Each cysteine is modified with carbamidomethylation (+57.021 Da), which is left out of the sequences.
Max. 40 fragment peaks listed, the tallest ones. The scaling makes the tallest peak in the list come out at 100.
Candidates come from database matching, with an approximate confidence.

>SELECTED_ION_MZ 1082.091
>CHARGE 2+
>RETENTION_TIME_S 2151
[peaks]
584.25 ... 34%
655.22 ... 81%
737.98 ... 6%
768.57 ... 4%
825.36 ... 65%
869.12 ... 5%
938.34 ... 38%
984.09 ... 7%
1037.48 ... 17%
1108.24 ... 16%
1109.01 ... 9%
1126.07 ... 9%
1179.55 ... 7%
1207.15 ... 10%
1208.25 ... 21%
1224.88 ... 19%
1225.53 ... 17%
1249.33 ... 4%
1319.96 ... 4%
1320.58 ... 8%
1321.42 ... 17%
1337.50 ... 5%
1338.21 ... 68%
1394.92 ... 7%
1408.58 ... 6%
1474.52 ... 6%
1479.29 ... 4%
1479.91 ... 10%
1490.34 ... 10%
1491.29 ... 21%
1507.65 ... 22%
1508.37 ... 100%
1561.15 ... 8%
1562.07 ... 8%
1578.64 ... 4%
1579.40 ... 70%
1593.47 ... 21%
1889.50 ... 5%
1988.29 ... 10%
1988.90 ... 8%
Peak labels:
- y5, 584.25
- y6, 655.22
- b8-NH3, 737.98
- y7, 768.57
- y8, 825.36
- b9, 869.12
- y9, 938.34
- b10, 984.09
- y10, 1037.48
- b12-H2O or y11, 1108.24
- b12, 1126.07
- y12, 1179.55
- b13-NH3, 1208.25
- b13, 1225.53
- b14-H2O, 1320.58
- b14-NH3, 1321.42
- b14, 1338.21
- y14, 1408.58
- y15, 1479.91
- b16, 1508.37
- b17, 1579.40
- y16, 1593.47
- b21, 1988.90
Possible identities:
1. GAINDVNANDAAVIGIAPNVVR | 0.99
Elemental formula: C92H155N29O31
Calculated mass: 2162.1444 Da
Bonds covered: 12 of 21
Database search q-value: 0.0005
Protein: Putative hemin transport system permease protein HrtB (C8U37_1076, A0A2T5ILE9)
Protein positions: 73-94
Precursor neutral mass: 2162.167 Da

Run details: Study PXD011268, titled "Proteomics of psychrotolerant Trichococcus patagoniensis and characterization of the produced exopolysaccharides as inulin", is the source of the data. This one is from Trichococcus patagoniensis. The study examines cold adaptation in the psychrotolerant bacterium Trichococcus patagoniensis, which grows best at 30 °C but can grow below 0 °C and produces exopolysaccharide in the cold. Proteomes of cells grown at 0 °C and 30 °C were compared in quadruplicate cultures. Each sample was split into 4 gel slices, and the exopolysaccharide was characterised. Experimental condition: strain: DSM 18806T; material: cells; treatment: growth at 0 °C; extract: French press lysate, in-gel tryptic digest; fraction: gel slice c. enzyme=trypsin. Precursors were fragmented using CID; instrument: LTQ Orbitrap. Fragments were measured at unit resolution, so match them within 0.5 m/z.